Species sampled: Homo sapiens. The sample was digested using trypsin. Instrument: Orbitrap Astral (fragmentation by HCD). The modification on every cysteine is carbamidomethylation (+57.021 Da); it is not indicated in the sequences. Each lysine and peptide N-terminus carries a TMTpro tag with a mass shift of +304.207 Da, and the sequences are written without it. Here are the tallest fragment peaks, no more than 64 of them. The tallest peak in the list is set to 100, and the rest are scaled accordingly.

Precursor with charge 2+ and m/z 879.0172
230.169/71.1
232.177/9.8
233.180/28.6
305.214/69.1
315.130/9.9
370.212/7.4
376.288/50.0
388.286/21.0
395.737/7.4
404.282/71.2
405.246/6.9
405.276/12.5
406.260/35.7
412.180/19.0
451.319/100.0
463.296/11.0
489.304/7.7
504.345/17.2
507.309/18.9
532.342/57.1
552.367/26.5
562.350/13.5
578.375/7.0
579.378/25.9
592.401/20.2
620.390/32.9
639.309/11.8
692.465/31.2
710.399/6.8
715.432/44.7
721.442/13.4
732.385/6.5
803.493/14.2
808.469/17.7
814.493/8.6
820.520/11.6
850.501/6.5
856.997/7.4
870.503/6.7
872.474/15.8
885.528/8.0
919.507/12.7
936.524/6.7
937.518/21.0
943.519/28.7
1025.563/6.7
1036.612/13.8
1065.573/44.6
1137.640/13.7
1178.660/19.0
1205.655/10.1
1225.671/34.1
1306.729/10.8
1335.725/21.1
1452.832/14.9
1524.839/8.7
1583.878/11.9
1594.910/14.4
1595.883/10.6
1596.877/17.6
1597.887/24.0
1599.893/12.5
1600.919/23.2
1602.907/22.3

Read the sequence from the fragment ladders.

A precursor at m/z 879.0172 with charge 2+ means a neutral mass of 1756.020 Da.

y series, reading in from the C-terminus, initial value water plus a proton (19.018):
y1 451.319: +432.301 = K(+304.21)
y2 579.378: +128.059 = Q
y3 692.465: +113.087 = L/I
y4 820.520: +128.055 = Q
y? 1137.640: +317.120 = a mass that would fit M + W
Delta mass, final y ion to intact peptide (MH+): 619.39 = a stretch that the mass alone does not identify

b-ion ladder, read starting at the N-terminus, from a single proton (1.007):
b1 406.260: +405.253 = T with the terminal +304.21
b2 507.309: +101.049 = T
b3 620.390: +113.081 = L/I
b4 721.442: +101.052 = T
b5 808.469: +87.027 = S
b6 937.518: +129.049 = E
b7 1065.573: +128.055 = Q
b8 1178.660: +113.087 = L/I
b9 1306.729: +128.069 = Q
From the last b ion up to MH+ less water: 432.29 = K(+304.21)

Answer: the peptide is TTLTSEQIQK, with calculated mass 1756.023 Da. The steps do not tell L from I, so the letters chosen there are not shown by the ladders.

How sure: 99%
Fragment annotation: 451.319 -> y1; 305.214 -> cleaved tag; 1065.573 -> b7; 406.260 -> b1; 620.390 -> b3; 692.465 -> y3; 579.378 -> y2; 937.518 -> b6; 592.401 -> a3; 1178.660 -> b8; 507.309 -> b2; 808.469 -> b5; 803.493 -> y4-NH3; 1137.640 -> y7; 562.350 -> y2-NH3; 721.442 -> b4; 919.507 -> b6-H2O; 820.520 -> y4; 1306.729 -> b9; 489.304 -> b2-H2O; 870.503 -> prec-NH3²⁺